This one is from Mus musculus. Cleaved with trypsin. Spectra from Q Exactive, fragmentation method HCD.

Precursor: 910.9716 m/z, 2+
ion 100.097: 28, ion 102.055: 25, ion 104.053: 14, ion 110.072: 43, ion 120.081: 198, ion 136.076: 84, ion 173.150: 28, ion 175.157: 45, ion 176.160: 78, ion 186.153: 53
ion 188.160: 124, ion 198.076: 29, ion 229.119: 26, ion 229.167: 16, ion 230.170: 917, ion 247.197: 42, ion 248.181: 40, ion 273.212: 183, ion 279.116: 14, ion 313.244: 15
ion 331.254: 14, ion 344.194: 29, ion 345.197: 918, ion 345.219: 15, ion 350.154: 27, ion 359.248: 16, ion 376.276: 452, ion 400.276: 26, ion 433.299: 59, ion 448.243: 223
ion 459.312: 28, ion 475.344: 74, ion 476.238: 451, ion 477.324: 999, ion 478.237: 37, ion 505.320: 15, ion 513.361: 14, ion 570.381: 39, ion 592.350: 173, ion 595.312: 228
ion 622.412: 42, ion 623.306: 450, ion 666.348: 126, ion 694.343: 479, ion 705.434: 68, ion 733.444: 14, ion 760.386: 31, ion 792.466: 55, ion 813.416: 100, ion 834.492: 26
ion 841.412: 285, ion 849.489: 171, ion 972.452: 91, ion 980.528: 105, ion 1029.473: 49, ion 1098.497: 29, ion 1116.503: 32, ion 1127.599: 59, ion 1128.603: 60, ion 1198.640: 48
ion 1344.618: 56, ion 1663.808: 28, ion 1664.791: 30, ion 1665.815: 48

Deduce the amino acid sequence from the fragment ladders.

Precursor m/z 910.9716 at 2+ works out to 1819.929 Da neutral mass.

y ladder, starting at 19.018 for water plus a proton, read from the C-terminus:
y1 376.276: +357.258 = K(+229.16)
y2 477.324: +101.048 = T
y3 592.350: +115.026 = D
y4 705.434: +113.084 = L/I
y5 792.466: +87.032 = S
y6 849.489: +57.023 = G
y7 980.528: +131.039 = M
y8 1127.599: +147.071 = F
y9 1198.640: +71.041 = A
Delta mass, final y ion to intact peptide (MH+): 622.30 = a gap, not read here

b series, read from the N-terminus, beginning at a proton (1.007):
b1 345.197: +344.190 = D with the terminal +229.16
b2 476.238: +131.041 = M
b3 623.306: +147.068 = F
b4 694.343: +71.037 = A
b5 841.412: +147.069 = F
b6 972.452: +131.040 = M
b7 1029.473: +57.021 = G
b8 1116.503: +87.030 = S
b10 1344.618: +228.115 = possibly D + L/I, or E + V
Remaining mass between the last b ion and MH+ - H2O: 458.31 = possibly K(+229.16) + T

The matched sequence, (+229.16)-DMFAFMGSLDTK(+229.16), has a theoretical mass of 1819.925 Da. The masses do not tell L from I, so that choice is not read from the ladders.

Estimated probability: 0.99
Assigned peaks:
m/z 104.053: Imm-M
m/z 120.081: Imm-F
m/z 229.119: internal LD
m/z 230.170: cleaved tag
m/z 279.116: internal MF
m/z 345.197: b1
m/z 350.154: internal MFA
m/z 359.248: y1-NH3
m/z 376.276: y1
m/z 448.243: a2
m/z 459.312: y2-H2O
m/z 476.238: b2
m/z 477.324: y2
m/z 592.350: y3
m/z 595.312: a3
m/z 623.306: b3
m/z 666.348: a4
m/z 694.343: b4
m/z 705.434: y4
m/z 792.466: y5
m/z 813.416: a5
m/z 841.412: b5
m/z 849.489: y6
m/z 972.452: b6
m/z 980.528: y7
m/z 1029.473: b7
m/z 1098.497: b8-H2O
m/z 1116.503: b8
m/z 1127.599: y8
m/z 1128.603: y8 isotope
m/z 1198.640: y9
m/z 1344.618: b10